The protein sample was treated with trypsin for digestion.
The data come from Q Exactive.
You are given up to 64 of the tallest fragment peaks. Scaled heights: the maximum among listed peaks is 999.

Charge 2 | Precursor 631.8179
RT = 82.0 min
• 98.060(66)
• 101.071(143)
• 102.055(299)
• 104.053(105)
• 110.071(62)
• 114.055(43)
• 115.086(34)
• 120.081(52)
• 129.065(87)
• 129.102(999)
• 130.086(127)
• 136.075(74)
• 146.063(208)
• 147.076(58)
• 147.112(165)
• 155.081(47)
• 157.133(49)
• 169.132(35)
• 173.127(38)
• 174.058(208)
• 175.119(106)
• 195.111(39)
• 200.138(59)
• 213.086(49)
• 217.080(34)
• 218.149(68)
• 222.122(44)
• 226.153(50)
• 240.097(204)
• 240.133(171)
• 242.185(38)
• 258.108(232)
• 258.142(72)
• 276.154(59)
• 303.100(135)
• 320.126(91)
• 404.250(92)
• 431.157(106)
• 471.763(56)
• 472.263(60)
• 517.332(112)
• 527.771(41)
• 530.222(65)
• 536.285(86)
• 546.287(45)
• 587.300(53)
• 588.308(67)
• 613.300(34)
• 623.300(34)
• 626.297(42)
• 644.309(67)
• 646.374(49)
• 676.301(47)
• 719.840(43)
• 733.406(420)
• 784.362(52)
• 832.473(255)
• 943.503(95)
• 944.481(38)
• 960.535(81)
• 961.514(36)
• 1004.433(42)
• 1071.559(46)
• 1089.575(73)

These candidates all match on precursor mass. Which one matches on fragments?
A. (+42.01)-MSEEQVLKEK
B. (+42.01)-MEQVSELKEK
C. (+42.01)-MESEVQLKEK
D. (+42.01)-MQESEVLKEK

Option B: (+42.01)-MEQVSELKEK.

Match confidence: 99%
Annotated peaks:
147.112: y1
276.154: y2
404.250: y3
517.332: y4
646.374: y5
733.406: y6
832.473: y7
960.535: y8
1089.575: y9
174.058: b1
303.100: b2
431.157: b3
530.222: b4
129.102: y1-H2O
130.086: y1-NH3
258.142: y2-H2O
943.503: y8-NH3
471.763: y8-H2O++
1071.559: y9-H2O
536.285: y9-H2O++
146.063: a1
623.300: prec-NH3++
217.080: internal SE
240.097: internal EQ-H2O
242.185: internal LK
258.108: internal EQ
101.071: immonium Q
102.055: immonium E
104.053: immonium M
472.263: y8-H2O++ isotope